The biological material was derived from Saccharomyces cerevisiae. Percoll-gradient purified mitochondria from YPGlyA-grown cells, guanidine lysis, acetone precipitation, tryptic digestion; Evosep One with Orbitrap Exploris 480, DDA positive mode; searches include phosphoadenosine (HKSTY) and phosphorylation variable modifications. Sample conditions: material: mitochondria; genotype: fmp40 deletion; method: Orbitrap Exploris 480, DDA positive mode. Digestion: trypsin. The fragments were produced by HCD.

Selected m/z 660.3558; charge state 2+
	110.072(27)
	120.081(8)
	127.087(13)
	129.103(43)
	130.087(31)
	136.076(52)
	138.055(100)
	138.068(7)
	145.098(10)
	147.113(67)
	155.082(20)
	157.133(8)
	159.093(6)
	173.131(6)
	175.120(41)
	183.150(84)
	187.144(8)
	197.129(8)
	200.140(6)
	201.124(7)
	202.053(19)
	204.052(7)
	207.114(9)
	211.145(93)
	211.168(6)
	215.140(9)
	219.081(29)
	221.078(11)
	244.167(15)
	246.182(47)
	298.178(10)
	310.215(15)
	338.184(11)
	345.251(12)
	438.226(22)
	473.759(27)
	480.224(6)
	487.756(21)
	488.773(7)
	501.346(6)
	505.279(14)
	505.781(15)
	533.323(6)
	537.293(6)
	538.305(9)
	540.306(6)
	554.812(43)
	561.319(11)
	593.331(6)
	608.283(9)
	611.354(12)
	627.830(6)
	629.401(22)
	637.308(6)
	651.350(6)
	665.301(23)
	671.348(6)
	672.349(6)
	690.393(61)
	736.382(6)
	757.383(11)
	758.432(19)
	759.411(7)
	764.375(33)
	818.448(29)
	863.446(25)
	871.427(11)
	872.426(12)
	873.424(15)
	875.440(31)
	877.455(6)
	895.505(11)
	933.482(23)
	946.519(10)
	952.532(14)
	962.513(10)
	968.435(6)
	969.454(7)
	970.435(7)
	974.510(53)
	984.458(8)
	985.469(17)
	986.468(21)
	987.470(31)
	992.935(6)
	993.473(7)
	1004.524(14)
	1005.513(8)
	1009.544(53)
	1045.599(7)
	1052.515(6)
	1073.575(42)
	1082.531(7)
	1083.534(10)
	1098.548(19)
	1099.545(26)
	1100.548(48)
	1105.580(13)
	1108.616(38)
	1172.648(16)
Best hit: LTTADQPTFAVR - fairly confident, 90%
Modifications: none; Theoretical neutral mass: 1318.6881 Da; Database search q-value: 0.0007; Taxon: Saccharomyces cerevisiae; Order taken from the database: L1-T2, T8-V11
Peaks accounted for: y1 (175.120), y5 (593.331), y6 (690.393), y7 (818.448), y8 (933.482), y9 (1004.524), y10 (1105.580), b2 (215.140), b2-H2O (197.129), b3-H2O (298.178), a2 (187.144), p-H2O 2+ (651.350), Imm-F (120.081)